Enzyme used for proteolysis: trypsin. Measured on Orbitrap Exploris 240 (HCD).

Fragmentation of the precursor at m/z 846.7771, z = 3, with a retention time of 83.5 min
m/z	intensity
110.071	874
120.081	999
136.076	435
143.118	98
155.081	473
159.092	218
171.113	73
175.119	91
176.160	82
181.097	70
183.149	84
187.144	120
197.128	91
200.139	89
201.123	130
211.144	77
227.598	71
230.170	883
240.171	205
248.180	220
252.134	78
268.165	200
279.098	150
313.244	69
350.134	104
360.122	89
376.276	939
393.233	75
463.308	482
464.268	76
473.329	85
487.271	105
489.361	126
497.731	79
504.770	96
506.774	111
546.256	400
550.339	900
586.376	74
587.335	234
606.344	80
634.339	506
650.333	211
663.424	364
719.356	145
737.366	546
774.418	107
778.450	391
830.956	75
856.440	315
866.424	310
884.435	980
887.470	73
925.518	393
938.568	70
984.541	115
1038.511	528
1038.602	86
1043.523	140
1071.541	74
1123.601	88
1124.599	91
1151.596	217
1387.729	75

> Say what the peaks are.
ion	m/z
imm. F	120.081
imm. Y	136.076
internal GI-CO	143.118
internal PG	155.081
internal GI	171.113
internal IS	201.123
whole tag	230.170
internal PGI	268.165
internal YD	279.098
internal YDA	350.134
y1	376.276
b1	393.233
y2	463.308
b2	464.268
internal PGIYD	546.256
y3	550.339
b4	650.333
y4	663.424
b5-H2O	719.356
b5	737.366
y5	778.450
a6	856.440
b6-H2O	866.424
b6	884.435
y6	925.518
b8	1038.511
y7	1038.602
a9	1123.601
a9 isotope	1124.599
b9	1151.596
y10	1387.729

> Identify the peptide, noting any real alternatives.
[TMT6plex]-YAGESFPGIYDALFDISSK[TMT6plex], 0.99

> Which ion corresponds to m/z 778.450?
What appears at m/z 778.450 is y5, namely the last 5 residues (DISSK), charge 1+.

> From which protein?
Glutamate carboxypeptidase 2 (Folh1, O35409), residues 702 to 720.

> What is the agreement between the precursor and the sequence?
Against the calculated m/z of 846.7771, the error is 0.0 ppm.

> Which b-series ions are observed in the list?
b1, b2, b4, b5, b6, b8 and b9.